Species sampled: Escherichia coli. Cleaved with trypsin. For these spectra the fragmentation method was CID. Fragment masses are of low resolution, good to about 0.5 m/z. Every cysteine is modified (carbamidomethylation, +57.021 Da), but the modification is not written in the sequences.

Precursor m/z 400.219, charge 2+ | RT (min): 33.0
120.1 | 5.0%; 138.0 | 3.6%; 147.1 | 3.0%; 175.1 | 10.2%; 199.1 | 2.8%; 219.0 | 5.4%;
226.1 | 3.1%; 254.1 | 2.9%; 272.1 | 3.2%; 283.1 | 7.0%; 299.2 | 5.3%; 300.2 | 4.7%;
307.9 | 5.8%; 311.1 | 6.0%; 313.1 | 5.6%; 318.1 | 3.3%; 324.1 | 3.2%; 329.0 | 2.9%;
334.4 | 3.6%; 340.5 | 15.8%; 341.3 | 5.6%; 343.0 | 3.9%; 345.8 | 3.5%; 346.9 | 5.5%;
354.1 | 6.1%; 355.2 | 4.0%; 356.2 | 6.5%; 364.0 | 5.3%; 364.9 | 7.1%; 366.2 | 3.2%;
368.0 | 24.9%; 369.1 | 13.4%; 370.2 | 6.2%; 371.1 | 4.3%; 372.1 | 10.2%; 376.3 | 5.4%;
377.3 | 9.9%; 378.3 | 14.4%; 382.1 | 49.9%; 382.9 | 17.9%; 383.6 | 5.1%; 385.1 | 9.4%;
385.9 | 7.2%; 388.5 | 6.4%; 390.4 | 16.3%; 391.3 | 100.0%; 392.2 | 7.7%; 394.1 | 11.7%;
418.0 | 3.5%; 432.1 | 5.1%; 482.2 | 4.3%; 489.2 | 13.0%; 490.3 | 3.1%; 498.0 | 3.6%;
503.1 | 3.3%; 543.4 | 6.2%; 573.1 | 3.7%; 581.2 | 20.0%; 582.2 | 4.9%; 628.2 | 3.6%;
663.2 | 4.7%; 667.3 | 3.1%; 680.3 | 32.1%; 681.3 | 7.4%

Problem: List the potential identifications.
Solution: GPAAANVVT [99%]

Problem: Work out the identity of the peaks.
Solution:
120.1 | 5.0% y1; 138.0 | 3.6% n/a; 147.1 | 3.0% n/a; 175.1 | 10.2% n/a; 199.1 | 2.8% n/a; 219.0 | 5.4% y2;
226.1 | 3.1% b3; 254.1 | 2.9% n/a; 272.1 | 3.2% n/a; 283.1 | 7.0% n/a; 299.2 | 5.3% n/a; 300.2 | 4.7% n/a;
307.9 | 5.8% n/a; 311.1 | 6.0% n/a; 313.1 | 5.6% n/a; 318.1 | 3.3% y3; 324.1 | 3.2% n/a; 329.0 | 2.9% n/a;
334.4 | 3.6% n/a; 340.5 | 15.8% n/a; 341.3 | 5.6% n/a; 343.0 | 3.9% n/a; 345.8 | 3.5% n/a; 346.9 | 5.5% n/a;
354.1 | 6.1% n/a; 355.2 | 4.0% n/a; 356.2 | 6.5% n/a; 364.0 | 5.3% n/a; 364.9 | 7.1% n/a; 366.2 | 3.2% n/a;
368.0 | 24.9% b5; 369.1 | 13.4% n/a; 370.2 | 6.2% n/a; 371.1 | 4.3% n/a; 372.1 | 10.2% n/a; 376.3 | 5.4% n/a;
377.3 | 9.9% n/a; 378.3 | 14.4% n/a; 382.1 | 49.9% n/a; 382.9 | 17.9% n/a; 383.6 | 5.1% n/a; 385.1 | 9.4% n/a;
385.9 | 7.2% n/a; 388.5 | 6.4% n/a; 390.4 | 16.3% n/a; 391.3 | 100.0% p-H2O²⁺; 392.2 | 7.7% n/a; 394.1 | 11.7% n/a;
418.0 | 3.5% n/a; 432.1 | 5.1% y4; 482.2 | 4.3% b6; 489.2 | 13.0% n/a; 490.3 | 3.1% n/a; 498.0 | 3.6% n/a;
503.1 | 3.3% y5; 543.4 | 6.2% n/a; 573.1 | 3.7% n/a; 581.2 | 20.0% b7; 582.2 | 4.9% b7 M+1; 628.2 | 3.6% n/a;
663.2 | 4.7% n/a; 667.3 | 3.1% n/a; 680.3 | 32.1% b8; 681.3 | 7.4% b8 M+1

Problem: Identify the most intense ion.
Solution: m/z 391.3, ion p-H2O²⁺, the whole peptide after loss of water.